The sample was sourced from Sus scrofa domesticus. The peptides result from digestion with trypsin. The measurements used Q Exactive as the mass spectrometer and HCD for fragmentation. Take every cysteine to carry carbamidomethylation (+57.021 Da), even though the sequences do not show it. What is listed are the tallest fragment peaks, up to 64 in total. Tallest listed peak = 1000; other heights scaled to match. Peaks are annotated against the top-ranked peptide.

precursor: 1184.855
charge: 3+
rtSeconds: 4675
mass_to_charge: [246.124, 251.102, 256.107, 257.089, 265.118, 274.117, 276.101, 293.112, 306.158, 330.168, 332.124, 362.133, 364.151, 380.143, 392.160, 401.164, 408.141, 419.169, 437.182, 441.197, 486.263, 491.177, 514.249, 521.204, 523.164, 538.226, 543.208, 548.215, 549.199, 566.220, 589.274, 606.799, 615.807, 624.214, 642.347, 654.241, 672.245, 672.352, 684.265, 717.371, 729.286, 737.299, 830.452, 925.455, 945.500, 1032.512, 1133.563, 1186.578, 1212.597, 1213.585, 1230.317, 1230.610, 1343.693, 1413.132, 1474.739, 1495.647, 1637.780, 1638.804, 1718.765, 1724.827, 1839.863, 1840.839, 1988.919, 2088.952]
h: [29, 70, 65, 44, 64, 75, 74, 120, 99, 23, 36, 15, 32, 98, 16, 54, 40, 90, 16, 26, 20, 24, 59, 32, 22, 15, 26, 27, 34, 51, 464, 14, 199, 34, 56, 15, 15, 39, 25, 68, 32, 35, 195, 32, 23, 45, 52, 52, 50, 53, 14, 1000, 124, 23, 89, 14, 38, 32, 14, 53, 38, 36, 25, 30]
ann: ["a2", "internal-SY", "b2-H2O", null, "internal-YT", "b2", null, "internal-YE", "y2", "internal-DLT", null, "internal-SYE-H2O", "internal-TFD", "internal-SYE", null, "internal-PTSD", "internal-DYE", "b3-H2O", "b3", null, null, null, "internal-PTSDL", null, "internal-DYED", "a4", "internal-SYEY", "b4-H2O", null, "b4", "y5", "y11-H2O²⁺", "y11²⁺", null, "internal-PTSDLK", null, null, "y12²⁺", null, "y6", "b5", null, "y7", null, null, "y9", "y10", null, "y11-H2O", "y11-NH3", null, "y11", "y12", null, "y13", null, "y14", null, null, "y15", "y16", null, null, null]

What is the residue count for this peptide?
29 residues long.

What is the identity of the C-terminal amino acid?
Arginine, symbol R.

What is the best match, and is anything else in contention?
WSYEYTDYEDLTFDSYMIPTSDLKPGEMR (firm)

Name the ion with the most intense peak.
The peak at m/z 1230.610 is assigned to y11, which represents the last 11 residues (PTSDLKPGEMR), charge 1+.

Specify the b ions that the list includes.
b2, b3, b4 and b5.

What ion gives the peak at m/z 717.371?
m/z 717.371 is y6: the last 6 residues (KPGEMR), charge 1+.

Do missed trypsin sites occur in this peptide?
Zero.